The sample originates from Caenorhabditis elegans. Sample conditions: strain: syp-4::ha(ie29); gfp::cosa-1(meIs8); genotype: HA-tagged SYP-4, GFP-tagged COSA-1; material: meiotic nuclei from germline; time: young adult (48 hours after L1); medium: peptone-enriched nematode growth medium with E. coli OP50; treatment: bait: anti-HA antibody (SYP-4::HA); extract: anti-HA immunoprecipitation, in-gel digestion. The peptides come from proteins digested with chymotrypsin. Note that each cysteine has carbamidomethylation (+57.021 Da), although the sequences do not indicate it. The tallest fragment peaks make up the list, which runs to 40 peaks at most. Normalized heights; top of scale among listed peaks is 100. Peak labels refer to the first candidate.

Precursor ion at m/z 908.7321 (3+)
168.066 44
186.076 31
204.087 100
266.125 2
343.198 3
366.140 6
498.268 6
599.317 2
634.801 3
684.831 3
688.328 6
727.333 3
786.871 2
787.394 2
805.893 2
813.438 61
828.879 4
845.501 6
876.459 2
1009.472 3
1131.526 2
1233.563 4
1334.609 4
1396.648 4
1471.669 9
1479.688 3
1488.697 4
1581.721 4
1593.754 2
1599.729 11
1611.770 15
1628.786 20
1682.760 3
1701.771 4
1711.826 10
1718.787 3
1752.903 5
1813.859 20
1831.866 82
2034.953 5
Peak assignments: 498.268: y4; 599.317: y5 +T; 688.328: b6; 787.394: b7 +V; 1131.526: b10 +NET; 634.801: b11^2+ +H; 1396.648: b12 +Q; 343.198: y3-H2O; 1479.688: b13-H2O; 168.066: HexNAc-2H2O oxonium; 186.076: HexNAc-H2O oxonium; 204.087: HexNAc oxonium; 366.140: HexHexNAc oxonium; 1628.786: Y0; 1831.866: Y1; 2034.953: Y2; 266.125: int(HQ)
Possible peptides:
1. ETSVRDVN[+1095.3966]ETHQTL - 90%
Modifications: an N-glycan of composition HexNAc3Hex3 on N8; Mass error: -0.8 ppm; Cleavages seen: 6 of 13; Source protein: Transmembrane protein (CELE_F13D12.5, Q19393); Order not shown by the fragments: E1-D6, N8-E9, T13-L14